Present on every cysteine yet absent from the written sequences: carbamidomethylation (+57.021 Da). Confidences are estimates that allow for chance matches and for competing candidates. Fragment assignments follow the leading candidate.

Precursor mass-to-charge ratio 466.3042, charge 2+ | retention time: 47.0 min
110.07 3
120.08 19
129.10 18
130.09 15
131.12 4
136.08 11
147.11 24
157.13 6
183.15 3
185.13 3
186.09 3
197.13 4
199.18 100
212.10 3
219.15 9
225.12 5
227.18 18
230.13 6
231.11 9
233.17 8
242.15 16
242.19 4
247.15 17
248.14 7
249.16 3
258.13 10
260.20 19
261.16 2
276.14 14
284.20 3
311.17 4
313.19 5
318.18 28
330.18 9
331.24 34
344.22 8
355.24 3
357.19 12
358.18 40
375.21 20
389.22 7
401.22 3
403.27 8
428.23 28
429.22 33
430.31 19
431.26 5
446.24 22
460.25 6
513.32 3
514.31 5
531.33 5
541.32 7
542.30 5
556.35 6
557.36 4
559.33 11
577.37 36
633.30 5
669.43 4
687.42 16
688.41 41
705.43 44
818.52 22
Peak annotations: 147.11 is y1 +K, 260.20 is y2 +I, 331.24 is y3 +A, 430.31 is y4 +V, 577.37 is y5 +F, 705.43 is y6 +Q, 818.52 is y7 +L, 227.18 is b2 +IL, 355.24 is b3 +Q, 129.10 is y1-H2O, 130.09 is y1-NH3, 242.19 is y2-H2O, 688.41 is y6-NH3, 199.18 is a2, 157.13 is int(AI-CO), 185.13 is int(AI), 219.15 is int(FV-CO), 242.15 is int(LQ), 247.15 is int(FV), 248.14 is int(QF-CO), 276.14 is int(QF), 284.20 is int(VAI), 318.18 is int(FVA), 375.21 is int(QFV), 389.22 is int(LQF), 446.24 is int(QFVA), 120.08 is imm(F)
Peptide matches: {"ILQFVAIK": "99%"}
Modifications: none; Chemical formula: C46H78N10O10; Calculated monoisotopic mass: 930.5902 Da; Mass error: +3.9 ppm; Source protein: ADP-ribose pyrophosphatase, mitochondrial (NUDT9, Q9BW91); Residues: 196-203; Taxon: Homo sapiens

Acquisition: The origin of the sample is Homo sapiens. Tandem mass spectra were obtained by HCD.